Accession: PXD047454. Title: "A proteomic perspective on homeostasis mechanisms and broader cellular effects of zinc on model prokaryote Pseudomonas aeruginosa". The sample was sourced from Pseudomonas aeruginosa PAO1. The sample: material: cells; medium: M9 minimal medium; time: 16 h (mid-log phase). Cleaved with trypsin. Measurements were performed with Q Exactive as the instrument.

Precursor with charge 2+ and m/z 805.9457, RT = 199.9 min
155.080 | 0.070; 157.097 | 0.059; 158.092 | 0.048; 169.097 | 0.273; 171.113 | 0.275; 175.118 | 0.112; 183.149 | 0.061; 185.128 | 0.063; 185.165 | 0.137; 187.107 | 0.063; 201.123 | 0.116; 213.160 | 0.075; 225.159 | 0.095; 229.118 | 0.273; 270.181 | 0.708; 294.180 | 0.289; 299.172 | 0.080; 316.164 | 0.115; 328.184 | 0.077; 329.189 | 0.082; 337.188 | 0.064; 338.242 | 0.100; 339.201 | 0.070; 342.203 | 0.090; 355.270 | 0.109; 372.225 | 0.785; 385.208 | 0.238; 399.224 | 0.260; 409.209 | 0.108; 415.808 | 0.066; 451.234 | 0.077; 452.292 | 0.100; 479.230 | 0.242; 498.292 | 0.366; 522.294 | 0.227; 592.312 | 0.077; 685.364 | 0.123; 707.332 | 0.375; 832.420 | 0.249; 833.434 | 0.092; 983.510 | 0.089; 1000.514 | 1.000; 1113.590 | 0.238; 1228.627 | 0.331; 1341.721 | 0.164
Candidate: LGVIDLPAFYLDFK
Confidence: very high
Alternative assignments: nothing close
Modified residues: none
Theoretical neutral mass: 1609.8756 Da
Matched intensity: 66%
Cleavages seen: 10 of 13
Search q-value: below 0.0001
Order not shown by the fragments: L1-G2, P7-A8, F13-K14
Peaks accounted for: int(GV) 157.097; int(PA) 169.097; b2 171.113; int(VI-CO) 185.165; int(ID-CO) 201.123; int(VI) 213.160; int(ID) 229.118; b3 270.181; y2 294.180; int(PAF) 316.164; int(IDL) 342.203; int(GVID) 385.208; y3 409.209; int(PAFY) 479.230; b5 498.292; y4 522.294; int(PAFYL) 592.312; y5 685.364; y6 832.420; y8 1000.514; y9 1113.590; y10 1228.627; y11 1341.721